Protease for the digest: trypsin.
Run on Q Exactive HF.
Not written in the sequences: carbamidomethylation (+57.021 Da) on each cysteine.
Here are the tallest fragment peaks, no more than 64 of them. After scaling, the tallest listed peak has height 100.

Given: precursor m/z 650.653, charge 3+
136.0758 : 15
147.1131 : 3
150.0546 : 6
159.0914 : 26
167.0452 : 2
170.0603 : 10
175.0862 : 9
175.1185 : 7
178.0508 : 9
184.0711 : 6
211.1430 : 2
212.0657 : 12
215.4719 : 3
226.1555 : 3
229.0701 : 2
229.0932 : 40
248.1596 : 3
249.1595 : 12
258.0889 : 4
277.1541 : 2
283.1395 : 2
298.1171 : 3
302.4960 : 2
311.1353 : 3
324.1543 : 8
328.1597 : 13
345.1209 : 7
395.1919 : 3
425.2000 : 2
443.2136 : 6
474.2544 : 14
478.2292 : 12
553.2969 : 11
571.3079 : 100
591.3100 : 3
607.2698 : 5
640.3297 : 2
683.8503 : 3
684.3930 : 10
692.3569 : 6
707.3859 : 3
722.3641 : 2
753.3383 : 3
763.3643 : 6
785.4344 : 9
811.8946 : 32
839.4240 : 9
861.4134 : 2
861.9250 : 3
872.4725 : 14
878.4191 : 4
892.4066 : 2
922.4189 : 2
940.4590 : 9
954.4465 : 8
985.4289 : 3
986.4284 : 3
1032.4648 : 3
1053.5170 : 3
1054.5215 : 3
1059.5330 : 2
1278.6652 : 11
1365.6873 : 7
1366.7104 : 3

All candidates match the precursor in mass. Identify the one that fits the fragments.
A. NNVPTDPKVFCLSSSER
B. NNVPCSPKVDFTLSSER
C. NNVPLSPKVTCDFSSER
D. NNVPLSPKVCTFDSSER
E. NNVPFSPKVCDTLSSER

Option B: NNVPCSPKVDFTLSSER. Per candidate, the matched b and y ions number 8 for A, 14 for B, 7 for C, 7 for D and 9 for E.

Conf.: near certain
Marked peaks:
175.1185 y1
212.0657 b2-NH3
229.0932 b2
311.1353 b3-NH3
328.1597 b3
345.1209 int. PCS
478.2292 y4
591.3100 y5
692.3569 y6
763.3643 y13^2+
811.8946 y14^2+
839.4240 y7
861.4134 y15^2+
954.4465 y8
1053.5170 y9
1054.5215 y9 13C
1278.6652 y11
1365.6873 y12